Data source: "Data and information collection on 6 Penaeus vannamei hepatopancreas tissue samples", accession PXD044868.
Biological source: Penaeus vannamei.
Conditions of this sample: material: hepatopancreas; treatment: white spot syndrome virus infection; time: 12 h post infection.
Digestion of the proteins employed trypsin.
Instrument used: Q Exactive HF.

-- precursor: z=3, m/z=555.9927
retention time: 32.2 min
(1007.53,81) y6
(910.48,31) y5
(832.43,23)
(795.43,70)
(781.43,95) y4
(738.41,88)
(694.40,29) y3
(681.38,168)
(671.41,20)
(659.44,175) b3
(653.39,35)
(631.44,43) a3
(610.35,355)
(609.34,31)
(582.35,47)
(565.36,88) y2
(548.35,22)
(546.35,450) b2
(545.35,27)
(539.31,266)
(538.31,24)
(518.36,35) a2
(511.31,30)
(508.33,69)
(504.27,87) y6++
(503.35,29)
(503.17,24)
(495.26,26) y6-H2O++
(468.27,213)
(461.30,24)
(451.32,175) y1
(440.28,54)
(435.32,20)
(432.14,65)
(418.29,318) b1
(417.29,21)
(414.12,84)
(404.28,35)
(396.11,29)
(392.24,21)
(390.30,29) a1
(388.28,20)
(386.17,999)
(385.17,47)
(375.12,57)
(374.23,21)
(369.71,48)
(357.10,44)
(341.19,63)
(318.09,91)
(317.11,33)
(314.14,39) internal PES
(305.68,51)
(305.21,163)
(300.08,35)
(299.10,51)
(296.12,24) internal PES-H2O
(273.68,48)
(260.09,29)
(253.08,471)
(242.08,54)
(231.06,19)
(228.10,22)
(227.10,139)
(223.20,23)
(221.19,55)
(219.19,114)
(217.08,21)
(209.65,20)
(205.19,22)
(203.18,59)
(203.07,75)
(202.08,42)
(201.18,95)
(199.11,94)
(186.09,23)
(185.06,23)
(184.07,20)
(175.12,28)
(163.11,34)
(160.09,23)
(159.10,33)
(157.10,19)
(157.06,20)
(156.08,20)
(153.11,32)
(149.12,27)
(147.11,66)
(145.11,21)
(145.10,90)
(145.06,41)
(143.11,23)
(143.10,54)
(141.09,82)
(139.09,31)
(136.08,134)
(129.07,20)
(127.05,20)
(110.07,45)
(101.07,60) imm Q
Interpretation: [iTRAQ8plex]-IQIPESENK[iTRAQ8plex]
Confidence in the match: 99%
Also possible: none found
PTMs: an iTRAQ 8-plex tag on the N-terminus and an iTRAQ 8-plex tag on K9; Precursor mass error: +0.2 ppm; Share of listed intensity explained: 23%; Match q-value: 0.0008; Protein: Uncharacterized protein (C7M84_008716, A0A3R7SSC6); Location: 59-67; Species: Penaeus vannamei; Measured neutral mass: 1664.956 Da; Residues the ladder does not order: none